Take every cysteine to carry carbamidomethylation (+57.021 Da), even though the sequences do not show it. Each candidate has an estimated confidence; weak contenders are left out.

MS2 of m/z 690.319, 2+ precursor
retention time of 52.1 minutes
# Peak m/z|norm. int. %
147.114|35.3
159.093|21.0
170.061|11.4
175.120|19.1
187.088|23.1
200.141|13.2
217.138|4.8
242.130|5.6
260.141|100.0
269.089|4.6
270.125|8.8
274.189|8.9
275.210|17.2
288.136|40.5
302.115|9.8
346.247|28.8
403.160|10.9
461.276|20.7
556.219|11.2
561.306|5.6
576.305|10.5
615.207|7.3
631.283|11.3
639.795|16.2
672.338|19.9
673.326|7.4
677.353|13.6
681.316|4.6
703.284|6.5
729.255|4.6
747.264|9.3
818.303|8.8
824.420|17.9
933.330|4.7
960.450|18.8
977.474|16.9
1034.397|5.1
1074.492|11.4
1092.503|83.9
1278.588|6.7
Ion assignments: 147.114 [y(1)] | 159.093 [W immonium] | 200.141 [internal AK] | 260.141 [a(2)] | 269.089 [internal DH(ox)] | 270.125 [b(2)-H2O] | 275.210 [y(2)] | 288.136 [b(2)] | 302.115 [internal WD] | 346.247 [y(3)] | 403.160 [b(3)] | 461.276 [y(4)] | 556.219 [b(4)] | 576.305 [y(5)] | 631.283 [y(10)-NH3^2] | 639.795 [y(10)^2] | 677.353 [y(6)] | 681.316 [parent-H2O^2] | 703.284 [b(5)] | 824.420 [y(7)] | 960.450 [y(8)-NH3] | 977.474 [y(8)] | 1034.397 [b(8)] | 1074.492 [y(9)-H2O] | 1092.503 [y(9)] | 1278.588 [y(10)]
First choice: TWDH(ox)FTDDAKK, probability 90%
Mods: oxidation on H4; Monoisotopic mass: 1378.6153 Da; Share of listed intensity explained: 80%; Bonds covered: 10 of 10; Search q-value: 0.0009; Order not fixed by the main ion series: none

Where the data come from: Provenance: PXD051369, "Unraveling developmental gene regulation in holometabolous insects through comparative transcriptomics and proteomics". The specimen is from Bombyx mori. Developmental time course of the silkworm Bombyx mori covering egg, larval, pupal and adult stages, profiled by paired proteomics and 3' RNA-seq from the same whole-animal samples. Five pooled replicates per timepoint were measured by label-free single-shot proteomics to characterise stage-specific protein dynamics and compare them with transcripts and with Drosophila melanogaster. Conditions of this sample: material: whole animal; time: egg, freshly laid (white); stage: egg. Cleavage enzyme: trypsin. MS2 spectra: HCD, acquired on Orbitrap Exploris 480.